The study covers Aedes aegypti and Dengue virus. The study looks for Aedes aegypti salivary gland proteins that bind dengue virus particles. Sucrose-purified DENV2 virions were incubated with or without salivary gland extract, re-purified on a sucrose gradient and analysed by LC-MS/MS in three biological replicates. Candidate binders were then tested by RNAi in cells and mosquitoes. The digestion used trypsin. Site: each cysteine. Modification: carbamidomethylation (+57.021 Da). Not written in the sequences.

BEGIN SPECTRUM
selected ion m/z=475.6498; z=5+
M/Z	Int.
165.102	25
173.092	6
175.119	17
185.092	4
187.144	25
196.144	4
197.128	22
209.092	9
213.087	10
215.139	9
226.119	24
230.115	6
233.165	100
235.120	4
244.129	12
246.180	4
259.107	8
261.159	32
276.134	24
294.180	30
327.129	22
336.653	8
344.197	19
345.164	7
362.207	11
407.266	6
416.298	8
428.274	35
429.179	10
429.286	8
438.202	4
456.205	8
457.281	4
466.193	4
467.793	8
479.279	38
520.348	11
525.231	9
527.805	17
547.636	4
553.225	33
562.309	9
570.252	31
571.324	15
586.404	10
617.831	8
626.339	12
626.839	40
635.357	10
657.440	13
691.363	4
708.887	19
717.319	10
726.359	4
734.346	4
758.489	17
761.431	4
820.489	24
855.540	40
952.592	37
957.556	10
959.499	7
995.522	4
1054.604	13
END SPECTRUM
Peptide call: DKPDNFQLFQSPHGKDLLFK 0.99
Elemental formula: C110H164N28O31; Error: +0.4 ppm; Cleavages seen: 13 of 19; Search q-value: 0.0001; Protein match: Serotransferrin (TF, Q29443); Position in protein: 300-319; Order not fixed by the main ion series: D1-K2, P3-D4, Q7-L8, G14-D16, F19-K20
Annotated peaks: 294.180 = y2, 407.266 = y3, 520.348 = y4, 820.489 = y7, 957.556 = y8, 479.279 = y8²⁺, 1054.604 = y9, 527.805 = y9²⁺, 571.324 = y10²⁺, 635.357 = y11²⁺, 708.887 = y12²⁺, 244.129 = b2, 456.205 = b4, 570.252 = b5, 717.319 = b6, 562.309 = y10-H2O²⁺, 626.339 = y11-H2O²⁺, 626.839 = y11-NH3²⁺, 226.119 = b2-H2O, 438.202 = b4-H2O, 553.225 = b5-NH3, 327.129 = internal-PDN